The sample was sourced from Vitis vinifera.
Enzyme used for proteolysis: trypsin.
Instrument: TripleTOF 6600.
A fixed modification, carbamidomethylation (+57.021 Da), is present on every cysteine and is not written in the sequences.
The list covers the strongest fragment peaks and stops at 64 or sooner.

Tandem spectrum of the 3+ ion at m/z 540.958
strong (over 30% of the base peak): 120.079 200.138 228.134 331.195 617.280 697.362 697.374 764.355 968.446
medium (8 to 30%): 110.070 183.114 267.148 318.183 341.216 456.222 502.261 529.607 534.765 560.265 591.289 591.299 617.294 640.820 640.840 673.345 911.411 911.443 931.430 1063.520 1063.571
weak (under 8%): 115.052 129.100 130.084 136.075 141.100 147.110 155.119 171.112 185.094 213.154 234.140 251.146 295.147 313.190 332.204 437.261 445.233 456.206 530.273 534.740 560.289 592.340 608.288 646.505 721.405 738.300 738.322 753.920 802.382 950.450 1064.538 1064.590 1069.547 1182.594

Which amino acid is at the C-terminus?
K, that is, lysine.

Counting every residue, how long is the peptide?
A total of 15 residues.

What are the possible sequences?
NLLVLHEELGGDPSK
Confidence in the match: 99%

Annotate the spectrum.
110.070 [immonium H]; 115.052 [internal GG]; 129.100 [y1-H2O]; 130.084 [y1-NH3]; 147.110 [y1]; 171.112 [internal LG]; 185.094 [internal PS]; 200.138 [a2]; 213.154 [internal LV]; 228.134 [b2]; 234.140 [y2]; 251.146 [internal LH]; 313.190 [y3-H2O]; 331.195 [y3]; 332.204 [y3 iso1]; 341.216 [b3]; 534.740 [y10++]; 560.265 [y6]; 591.289 [y11++]; 640.820 [y12++]; 673.345 [y7]; 697.374 [y13++]; 753.920 [y14++]; 802.382 [y8]; 931.430 [y9]

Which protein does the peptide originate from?
Beta-galactosidase (VitviT2T_015009, A0ABY9CMQ8), residues 711 to 725 (shared; other genes: 3).

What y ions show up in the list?
y1, y2, y3, y6, y7, y8, y9, y10, y11, y12, y13 and y14.